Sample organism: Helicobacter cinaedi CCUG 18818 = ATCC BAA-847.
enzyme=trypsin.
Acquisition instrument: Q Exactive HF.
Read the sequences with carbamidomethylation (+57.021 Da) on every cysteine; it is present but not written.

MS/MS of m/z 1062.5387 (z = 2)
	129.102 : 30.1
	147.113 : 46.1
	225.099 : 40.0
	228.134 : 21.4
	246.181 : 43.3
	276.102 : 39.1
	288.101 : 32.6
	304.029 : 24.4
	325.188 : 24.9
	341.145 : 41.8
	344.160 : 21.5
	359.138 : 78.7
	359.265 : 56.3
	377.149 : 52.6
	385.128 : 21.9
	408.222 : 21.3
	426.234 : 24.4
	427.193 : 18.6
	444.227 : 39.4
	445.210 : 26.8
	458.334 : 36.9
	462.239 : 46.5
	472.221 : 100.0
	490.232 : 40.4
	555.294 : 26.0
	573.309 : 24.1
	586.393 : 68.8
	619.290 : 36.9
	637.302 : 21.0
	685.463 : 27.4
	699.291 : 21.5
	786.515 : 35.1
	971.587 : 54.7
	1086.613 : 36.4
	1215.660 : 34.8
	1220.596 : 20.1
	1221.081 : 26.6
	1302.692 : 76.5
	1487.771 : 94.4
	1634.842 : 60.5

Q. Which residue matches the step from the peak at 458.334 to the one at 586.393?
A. The separation is 128.059, consistent with glutamine (Q) at residue mass 128.059.

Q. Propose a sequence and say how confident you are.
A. AGM[Oxidation]TLFGQSEDGQTVQVIVK
Estimated confidence: 99%

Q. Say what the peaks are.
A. {"b(5)-18": 472.221, "y(14)": 1487.771, "b(4)-18": 359.138, "y(12)": 1302.692, "y(5)": 586.393, "y(15)": 1634.842, "y(3)": 359.265, "y(9)": 971.587, "b(4)": 377.149, "a(5)": 462.239, "y(1)": 147.113, "y(2)": 246.181, "b(5)": 490.232, "b(3)": 276.102, "y(4)": 458.334, "b(6)-18": 619.290, "y(10)": 1086.613, "y(7)": 786.515, "y(11)": 1215.660, "y(1)-18": 129.102, "y(6)": 685.463, "b(5)-64": 426.234, "internal-VQ": 228.134, "b(6)": 637.302}

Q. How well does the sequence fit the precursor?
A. That is an error of +2.8 ppm, since the calculated m/z is 1062.5357.

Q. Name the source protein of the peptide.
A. Peptidyl-prolyl cis-trans isomerase (slyD, A0AAI8MMQ7), residues 91 to 110.